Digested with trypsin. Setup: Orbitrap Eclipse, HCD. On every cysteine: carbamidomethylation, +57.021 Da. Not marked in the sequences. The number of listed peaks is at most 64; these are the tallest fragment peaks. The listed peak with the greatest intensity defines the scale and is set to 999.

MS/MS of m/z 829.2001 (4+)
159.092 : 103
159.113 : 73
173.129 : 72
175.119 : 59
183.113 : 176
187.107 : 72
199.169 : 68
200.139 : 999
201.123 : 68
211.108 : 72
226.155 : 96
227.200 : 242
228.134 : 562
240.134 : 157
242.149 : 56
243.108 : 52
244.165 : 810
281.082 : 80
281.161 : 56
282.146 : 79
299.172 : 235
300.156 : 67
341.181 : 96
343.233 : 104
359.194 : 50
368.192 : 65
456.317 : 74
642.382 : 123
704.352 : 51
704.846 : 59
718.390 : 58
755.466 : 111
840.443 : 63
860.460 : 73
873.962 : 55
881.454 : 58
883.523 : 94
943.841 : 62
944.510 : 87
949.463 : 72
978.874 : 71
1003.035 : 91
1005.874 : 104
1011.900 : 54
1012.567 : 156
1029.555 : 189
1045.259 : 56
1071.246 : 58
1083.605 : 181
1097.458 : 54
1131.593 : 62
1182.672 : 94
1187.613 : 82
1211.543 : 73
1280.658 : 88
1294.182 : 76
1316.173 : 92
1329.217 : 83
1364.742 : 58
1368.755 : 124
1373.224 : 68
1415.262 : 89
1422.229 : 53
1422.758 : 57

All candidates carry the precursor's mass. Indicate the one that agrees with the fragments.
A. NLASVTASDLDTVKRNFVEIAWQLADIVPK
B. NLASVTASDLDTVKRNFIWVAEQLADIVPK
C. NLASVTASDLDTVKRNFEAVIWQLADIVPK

B - NLASVTASDLDTVKRNFIWVAEQLADIVPK.

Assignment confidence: high, 99%
Fragment matches: a2 (200.139), y2 (244.165), b2 (228.134), b3 (299.172), y28^3+ (1029.555), y10 (1083.605), int. VT-H2O (183.113), y9 (1012.567), y12 (1368.755), y6 (642.382), y7 (755.466), y27^3+ (1005.874), y3 (343.233), immonium W (159.092), y2-H2O (226.155), y11 (1182.672), y8 (883.523), y25^2+ (1415.262), y23^2+ (1329.217), b3-NH3 (282.146), y4 (456.317), int. SV-CO (159.113), int. VT-CO (173.129), int. SV (187.107), b2-NH3 (211.108), int. VT (201.123), int. VAE (300.156), b4-H2O (368.192), y25^3+ (943.841), y24^2+ (1364.742), b3-H2O (281.161), int. QL (242.149), int. ASVT (359.194)